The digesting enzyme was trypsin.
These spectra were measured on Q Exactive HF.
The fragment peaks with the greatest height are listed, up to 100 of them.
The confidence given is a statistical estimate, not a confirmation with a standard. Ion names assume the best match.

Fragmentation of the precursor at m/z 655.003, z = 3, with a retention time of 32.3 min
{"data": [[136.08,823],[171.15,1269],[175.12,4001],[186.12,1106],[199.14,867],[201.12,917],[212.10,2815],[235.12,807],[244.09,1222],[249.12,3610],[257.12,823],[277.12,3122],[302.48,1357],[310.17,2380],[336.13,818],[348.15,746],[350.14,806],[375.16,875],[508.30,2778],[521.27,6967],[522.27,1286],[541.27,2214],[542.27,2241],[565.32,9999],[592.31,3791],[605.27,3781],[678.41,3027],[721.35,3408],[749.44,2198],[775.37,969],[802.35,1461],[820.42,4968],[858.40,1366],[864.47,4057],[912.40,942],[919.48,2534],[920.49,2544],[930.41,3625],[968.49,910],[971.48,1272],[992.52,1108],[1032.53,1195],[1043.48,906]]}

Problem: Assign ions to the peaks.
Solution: [(175.12, "y1"), (186.12, "b2"), (508.30, "y4"), (541.27, "b10-H2O 2+"), (565.32, "y5"), (678.41, "y6"), (749.44, "y7"), (858.40, "b8"), (864.47, "y8"), (971.48, "b9"), (992.52, "y9")]

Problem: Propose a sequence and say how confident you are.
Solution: GKQQSEEALQDALGPVHR (99%)

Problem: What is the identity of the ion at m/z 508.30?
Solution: m/z: 508.30 | Ion: y4 | Description: the last 4 residues (PVHR), charge 1+

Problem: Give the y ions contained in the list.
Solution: y1, y4, y5, y6, y7, y8 and y9.

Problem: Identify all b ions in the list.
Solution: b2, b8 and b9.

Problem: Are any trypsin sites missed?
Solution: Yes; the enzyme missed 1, after K2.